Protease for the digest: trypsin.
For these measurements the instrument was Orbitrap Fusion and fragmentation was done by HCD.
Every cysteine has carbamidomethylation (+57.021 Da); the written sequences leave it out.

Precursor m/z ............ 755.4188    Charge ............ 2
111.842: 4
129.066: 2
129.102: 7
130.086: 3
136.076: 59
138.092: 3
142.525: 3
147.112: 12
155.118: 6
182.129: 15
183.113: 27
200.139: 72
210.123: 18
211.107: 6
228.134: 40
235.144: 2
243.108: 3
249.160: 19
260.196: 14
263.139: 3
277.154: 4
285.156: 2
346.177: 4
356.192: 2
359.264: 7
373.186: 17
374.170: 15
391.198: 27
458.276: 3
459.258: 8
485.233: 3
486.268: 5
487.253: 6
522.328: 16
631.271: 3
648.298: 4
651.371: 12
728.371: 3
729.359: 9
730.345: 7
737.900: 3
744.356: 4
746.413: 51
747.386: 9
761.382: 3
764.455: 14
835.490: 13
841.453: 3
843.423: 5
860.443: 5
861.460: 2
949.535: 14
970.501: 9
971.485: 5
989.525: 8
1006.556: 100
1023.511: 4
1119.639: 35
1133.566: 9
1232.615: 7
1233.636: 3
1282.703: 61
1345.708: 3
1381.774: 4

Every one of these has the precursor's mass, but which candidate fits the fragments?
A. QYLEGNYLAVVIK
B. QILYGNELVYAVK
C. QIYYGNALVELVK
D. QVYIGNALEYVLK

Option D. b and y ions with a match: 4 for A, 2 for B, 3 for C and 14 for D.

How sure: firm, 99%
Ion assignments: 1006.556 y9, 200.139 a2, 1282.703 y11, 136.076 imm(Y), 746.413 precursor-H2O++, 228.134 b2, 1119.639 y10, 391.198 b3, 249.160 int. YI-CO, 210.123 b2-H2O, 373.186 b3-H2O, 522.328 y4, 374.170 b3-NH3, 260.196 y2, 949.535 y8, 764.455 y6, 835.490 y7, 147.112 y1, 651.371 y5, 1133.566 b10-H2O, 970.501 b9-H2O, 729.359 b7-NH3, 989.525 y9-NH3, 359.264 y3, 129.102 y1-H2O, 211.107 b2-NH3, 487.253 b4-NH3, 486.268 b4-H2O, 971.485 b9-NH3, 277.154 int. YI, 1381.774 y12, 130.086 y1-NH3, 263.139 int. VY, 1345.708 b12-H2O, 841.453 b8-H2O, 243.108 int. GNA, 728.371 b7-H2O, 285.156 int. IGN, 235.144 int. VY-CO, 356.192 int. IGNA